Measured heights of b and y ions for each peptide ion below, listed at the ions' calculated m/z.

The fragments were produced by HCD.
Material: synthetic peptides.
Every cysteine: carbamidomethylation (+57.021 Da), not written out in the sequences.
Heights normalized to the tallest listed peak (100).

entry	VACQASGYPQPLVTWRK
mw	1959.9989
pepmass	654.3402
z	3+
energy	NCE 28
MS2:
147.113=2% y1
171.113=14% b2
303.214=2% y2
331.143=19% b3
345.208=2% y5 2+
450.277=31% y7 2+
459.202=5% b4
489.293=5% y3
530.239=7% b5
562.832=55% y9 2+
590.341=25% y4
617.271=1% b6
644.364=7% y10 2+
672.875=11% y11 2+
674.293=7% b7
689.409=22% y5
716.391=32% y12 2+
751.909=45% y13 2+
802.493=7% y6
815.939=19% y14 2+
837.356=15% b8
895.954=18% y15 2+
899.546=100% y7
931.473=10% y16 2+
1027.605=5% y8
1062.467=4% b10
1124.657=33% y9
1344.742=2% y11
1431.774=2% y12
1502.811=1% y13
END

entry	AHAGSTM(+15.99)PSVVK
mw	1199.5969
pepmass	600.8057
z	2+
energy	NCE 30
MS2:
147.113=11% y1
209.103=100% b2
246.181=10% y2
280.140=31% b3
336.642=1% b7 2+
337.162=4% b4
345.250=1% y3
424.194=2% b5
428.685=4% b9 2+
529.334=13% y5
565.287=27% y11 2+
672.277=9% b7
777.417=5% y7
856.362=2% b9
864.450=2% y8
921.471=28% y9
955.430=9% b10
992.508=62% y10
1054.499=4% b11
END

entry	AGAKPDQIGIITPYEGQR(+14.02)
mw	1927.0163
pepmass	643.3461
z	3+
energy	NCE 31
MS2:
189.135=3% y1
328.198=2% b4
333.664=2% y5 2+
334.672=3% b7 2+
374.215=10% y3
382.190=37% y6 2+
391.214=2% b8 2+
419.725=14% b9 2+
432.714=11% y7 2+
476.267=6% b10 2+
503.257=10% y4
540.278=2% b6
583.332=8% b12 2+
666.321=14% y5
668.336=18% b7
763.373=100% y6
781.420=8% b8
838.442=53% b9
864.421=47% y7
951.526=40% b10
977.505=23% y8
1064.610=6% b11
1090.589=2% y9
1147.611=6% y10
1165.658=3% b12
END

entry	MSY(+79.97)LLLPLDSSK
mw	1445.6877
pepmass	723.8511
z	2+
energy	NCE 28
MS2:
147.113=3% y1
219.080=5% b2
234.145=1% y2
321.177=6% y3
436.204=6% y4
462.109=21% b3
549.288=1% y5
575.194=23% b4
646.341=100% y6
658.331=4% y11 2+
688.278=16% b5
759.425=45% y7
801.362=7% b6
872.509=30% y8
985.593=16% y9
1228.622=11% y10
1315.655=6% y11
END

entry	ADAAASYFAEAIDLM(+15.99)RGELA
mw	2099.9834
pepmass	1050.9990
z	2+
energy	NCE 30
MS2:
187.071=17% b2
203.139=4% y2
258.108=100% b3
329.146=99% b4
400.183=44% b5
487.215=28% b6
545.304=23% y5
650.278=22% b7
692.340=22% y6
797.346=17% b8
805.424=33% y7
868.384=16% b9
920.451=85% y8
922.448=6% y17 2+
997.426=14% b10
1033.535=50% y9
1104.572=62% y10
1233.614=55% y11
1304.651=78% y12
1451.720=61% y13
1614.783=18% y14
1701.815=12% y15
END

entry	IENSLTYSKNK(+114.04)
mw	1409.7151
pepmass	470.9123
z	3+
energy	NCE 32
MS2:
243.134=63% b2
261.156=22% y1
357.177=18% b3
375.199=38% y2
444.209=26% b4
503.294=32% y3
518.769=9% b9 2+
527.780=15% y8 2+
590.326=100% y4
753.389=75% y5
854.437=66% y6
967.521=14% y7
1054.553=15% y8
END

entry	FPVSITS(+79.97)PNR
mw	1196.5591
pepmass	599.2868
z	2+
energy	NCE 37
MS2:
175.119=81% y1
245.128=94% b2
344.197=22% b3
386.215=100% y3
525.753=18% y9 2+
654.261=14% y5
854.377=98% y7
953.445=30% y8
END

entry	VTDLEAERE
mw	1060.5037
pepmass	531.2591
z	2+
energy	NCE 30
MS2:
148.060=20% y1
201.123=43% b2
304.162=7% y2
316.150=28% b3
373.688=2% y6 2+
429.234=4% b4
433.204=7% y3
481.725=2% y8 2+
504.241=39% y4
558.277=2% b5
633.284=57% y5
746.368=36% y6
861.395=100% y7
962.443=43% y8
END

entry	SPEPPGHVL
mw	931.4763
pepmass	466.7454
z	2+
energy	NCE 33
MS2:
132.102=1% y1
185.092=35% b2
231.170=4% y2
261.655=2% y5 2+
310.182=15% y6 2+
314.135=14% b3
351.664=8% b7 2+
368.229=6% y3
423.229=4% y8 2+
425.251=4% y4
522.303=25% y5
565.262=4% b6
619.356=100% y6
702.321=4% b7
748.399=2% y7
END